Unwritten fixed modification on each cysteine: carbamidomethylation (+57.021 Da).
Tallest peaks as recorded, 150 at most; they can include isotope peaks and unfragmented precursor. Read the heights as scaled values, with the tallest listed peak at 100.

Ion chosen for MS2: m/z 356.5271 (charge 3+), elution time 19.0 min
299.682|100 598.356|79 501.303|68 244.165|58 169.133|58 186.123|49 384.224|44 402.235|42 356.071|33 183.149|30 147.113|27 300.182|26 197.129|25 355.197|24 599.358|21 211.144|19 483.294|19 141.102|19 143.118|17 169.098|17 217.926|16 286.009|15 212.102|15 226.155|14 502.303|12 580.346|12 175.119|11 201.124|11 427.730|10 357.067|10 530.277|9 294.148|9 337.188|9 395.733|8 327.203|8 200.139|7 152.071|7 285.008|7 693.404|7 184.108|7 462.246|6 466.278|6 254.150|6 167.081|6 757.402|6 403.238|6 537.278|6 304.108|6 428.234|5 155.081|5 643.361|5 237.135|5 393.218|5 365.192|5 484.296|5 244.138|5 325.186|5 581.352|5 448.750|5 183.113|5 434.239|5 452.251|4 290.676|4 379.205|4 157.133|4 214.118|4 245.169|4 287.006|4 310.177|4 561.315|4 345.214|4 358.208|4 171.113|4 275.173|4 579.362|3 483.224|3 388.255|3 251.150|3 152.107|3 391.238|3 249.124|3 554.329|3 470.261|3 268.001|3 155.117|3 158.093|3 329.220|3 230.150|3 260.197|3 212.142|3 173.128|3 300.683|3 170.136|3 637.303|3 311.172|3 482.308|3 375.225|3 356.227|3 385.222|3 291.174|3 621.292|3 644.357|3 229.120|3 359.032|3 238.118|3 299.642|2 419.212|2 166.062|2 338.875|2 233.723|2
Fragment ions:
y1 147.113
a2 186.123
b2 214.118
y2-CH4SO 230.150
y2 294.148
b3 311.172
y3-CH4SO 329.220
y6++ 379.205
y3 393.218
y7-CH4SO++ 395.733
y7-NH3++ 419.212
y7++ 427.730
y7++ M+1 428.234
y4-CH4SO 466.278
y4 530.277
y5-CH4SO 579.362
y5 643.361
y6-CH4SO 693.404
y6 757.402
Leading candidate: NVPNLHVM[Oxidation]K
Match confidence: 90%
Modified residues: oxidation on M8
Formula: C46H78N14O13S
Mass error: +0.1 ppm
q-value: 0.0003
From protein: Small ribosomal subunit protein eS10 (RPS10, Q3T0F4)
Location: 39-47
Organism: Bos taurus
Observed mass: 1066.559 Da
Residues the ladder does not order: N1-V2

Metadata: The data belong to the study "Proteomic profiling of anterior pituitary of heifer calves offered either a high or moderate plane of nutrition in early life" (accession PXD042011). Sample from Bos taurus. Sample conditions: material: anterior pituitary; time: 21 weeks of age. The proteins were cleaved with trypsin. Precursors were fragmented using HCD; instrument: Q Exactive HF.